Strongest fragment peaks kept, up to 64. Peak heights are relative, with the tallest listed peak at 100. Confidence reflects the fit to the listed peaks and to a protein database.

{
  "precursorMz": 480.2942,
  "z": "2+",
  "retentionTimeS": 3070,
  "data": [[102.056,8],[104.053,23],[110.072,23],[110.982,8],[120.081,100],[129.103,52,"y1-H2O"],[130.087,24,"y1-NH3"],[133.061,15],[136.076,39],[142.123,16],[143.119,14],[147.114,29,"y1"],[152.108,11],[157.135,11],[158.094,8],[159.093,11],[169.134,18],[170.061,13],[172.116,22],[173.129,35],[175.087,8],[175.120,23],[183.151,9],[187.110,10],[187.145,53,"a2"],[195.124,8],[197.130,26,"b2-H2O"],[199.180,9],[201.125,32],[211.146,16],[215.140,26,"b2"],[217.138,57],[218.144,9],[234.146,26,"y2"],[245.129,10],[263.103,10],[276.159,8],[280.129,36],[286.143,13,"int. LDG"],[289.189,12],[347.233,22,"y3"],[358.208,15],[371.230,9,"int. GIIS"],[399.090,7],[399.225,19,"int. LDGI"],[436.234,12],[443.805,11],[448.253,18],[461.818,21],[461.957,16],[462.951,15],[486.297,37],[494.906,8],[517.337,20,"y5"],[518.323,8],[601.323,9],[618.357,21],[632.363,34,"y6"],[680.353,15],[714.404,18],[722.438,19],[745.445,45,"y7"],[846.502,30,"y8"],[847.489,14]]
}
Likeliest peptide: LTLDGIISK
Chance of being right: 0.99
Molecular formula: C43H78N10O14; Mass error: +4.1 ppm; Intensity explained: 32%; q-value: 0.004; Protein match: Mitochondrial outer membrane protein OM14 (OM14, P38325); Location: 117-125; Observed mass: 958.574 Da

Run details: The sample comes from Saccharomyces cerevisiae. The study screens AMPylated (and phosphorylated) proteins in yeast mitochondria from wild-type cells and cells lacking the SelO-family AMPylase Fmp40. Percoll-purified mitochondria from both strains were analysed label-free, alongside Trx3-myc pull-downs from both backgrounds. A role for Atp16 serine 29 modification in ATP synthase coupling was then tested with point mutants. Percoll-gradient purified mitochondria from YPGlyA-grown cells, guanidine lysis, acetone precipitation, tryptic digestion; Evosep One with Orbitrap Exploris 480, DDA positive mode; searches include phosphoadenosine (HKSTY) and phosphorylation variable modifications. Recorded for this sample: material: mitochondria; genotype: wild type; method: Orbitrap Exploris 480, DDA positive mode. The digesting enzyme was trypsin. Acquired with HCD fragmentation.